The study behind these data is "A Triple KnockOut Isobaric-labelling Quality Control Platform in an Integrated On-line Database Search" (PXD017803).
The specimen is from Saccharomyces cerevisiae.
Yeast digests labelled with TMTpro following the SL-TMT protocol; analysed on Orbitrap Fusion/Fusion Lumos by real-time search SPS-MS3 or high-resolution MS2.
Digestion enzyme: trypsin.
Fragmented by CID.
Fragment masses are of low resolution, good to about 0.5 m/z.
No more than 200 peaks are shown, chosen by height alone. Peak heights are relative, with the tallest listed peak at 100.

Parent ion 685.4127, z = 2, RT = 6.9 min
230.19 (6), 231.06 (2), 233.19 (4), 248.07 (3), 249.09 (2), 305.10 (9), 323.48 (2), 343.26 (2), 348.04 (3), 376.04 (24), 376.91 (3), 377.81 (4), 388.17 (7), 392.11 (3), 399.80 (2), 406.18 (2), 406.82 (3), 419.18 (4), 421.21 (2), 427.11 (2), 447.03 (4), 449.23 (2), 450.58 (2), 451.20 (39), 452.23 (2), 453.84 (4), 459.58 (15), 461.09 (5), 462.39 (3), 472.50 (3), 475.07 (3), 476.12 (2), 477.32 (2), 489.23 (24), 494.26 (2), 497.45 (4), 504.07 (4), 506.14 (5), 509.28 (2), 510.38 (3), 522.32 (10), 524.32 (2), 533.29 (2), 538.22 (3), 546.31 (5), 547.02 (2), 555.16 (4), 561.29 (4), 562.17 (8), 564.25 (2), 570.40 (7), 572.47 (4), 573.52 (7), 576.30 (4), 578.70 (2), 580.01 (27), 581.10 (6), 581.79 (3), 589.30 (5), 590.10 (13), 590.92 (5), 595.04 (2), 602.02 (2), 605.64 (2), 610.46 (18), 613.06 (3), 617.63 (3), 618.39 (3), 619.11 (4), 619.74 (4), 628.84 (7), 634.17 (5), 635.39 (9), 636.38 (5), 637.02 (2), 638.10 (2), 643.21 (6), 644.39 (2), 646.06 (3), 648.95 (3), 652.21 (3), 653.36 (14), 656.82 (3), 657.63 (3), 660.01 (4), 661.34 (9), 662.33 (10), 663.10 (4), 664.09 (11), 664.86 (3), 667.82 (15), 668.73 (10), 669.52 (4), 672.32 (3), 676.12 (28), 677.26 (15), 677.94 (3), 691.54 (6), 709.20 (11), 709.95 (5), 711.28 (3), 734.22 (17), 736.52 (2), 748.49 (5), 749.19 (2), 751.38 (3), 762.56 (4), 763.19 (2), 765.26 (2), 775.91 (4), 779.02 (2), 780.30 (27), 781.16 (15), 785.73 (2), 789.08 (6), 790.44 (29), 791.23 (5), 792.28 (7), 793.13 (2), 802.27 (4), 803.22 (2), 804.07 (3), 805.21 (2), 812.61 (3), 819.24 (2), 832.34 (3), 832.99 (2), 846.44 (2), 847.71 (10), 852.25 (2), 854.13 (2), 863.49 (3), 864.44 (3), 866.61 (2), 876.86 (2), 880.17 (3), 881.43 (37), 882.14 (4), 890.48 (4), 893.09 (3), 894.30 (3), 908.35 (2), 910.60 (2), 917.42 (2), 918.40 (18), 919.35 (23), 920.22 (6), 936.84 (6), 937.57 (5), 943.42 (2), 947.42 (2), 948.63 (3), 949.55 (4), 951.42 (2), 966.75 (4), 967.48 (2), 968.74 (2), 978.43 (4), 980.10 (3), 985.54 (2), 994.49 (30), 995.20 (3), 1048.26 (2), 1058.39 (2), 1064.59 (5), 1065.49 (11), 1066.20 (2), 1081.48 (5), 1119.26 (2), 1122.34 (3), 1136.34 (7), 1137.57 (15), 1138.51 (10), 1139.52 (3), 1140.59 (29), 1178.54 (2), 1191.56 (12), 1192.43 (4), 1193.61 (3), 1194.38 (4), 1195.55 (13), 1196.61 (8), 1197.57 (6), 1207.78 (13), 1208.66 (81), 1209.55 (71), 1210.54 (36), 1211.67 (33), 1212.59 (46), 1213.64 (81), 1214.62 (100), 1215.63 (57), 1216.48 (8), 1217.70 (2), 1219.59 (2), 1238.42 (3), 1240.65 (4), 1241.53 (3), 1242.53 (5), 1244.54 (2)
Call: [+304.2054]-ALTAEEK[+304.2054]
Match confidence: 99%
Could also be: none in contention
Elemental formula: C46[13C]14H104N14[15N]2O19 | Monoisotopic mass: 1368.8074 Da | Precursor error: +2.5 ppm | Matched intensity: 19% | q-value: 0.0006 | Protein: Non-histone chromosomal protein 6B (NHP6B, P11633) | Protein positions: 67-73 | Species: Saccharomyces cerevisiae | Measured neutral mass: 1368.811 Da
Fragment assignments: 376.04 b(1) | 376.91 b(1) iso1 | 451.20 y(1) | 452.23 y(1) iso1 | 489.23 b(2) | 661.34 b(4) | 676.12 prec-H2O++ | 709.20 y(3) | 780.30 y(4) | 781.16 y(4) iso1 | 790.44 b(5) | 881.43 y(5) | 919.35 b(6) | 920.22 b(6) iso1 | 994.49 y(6)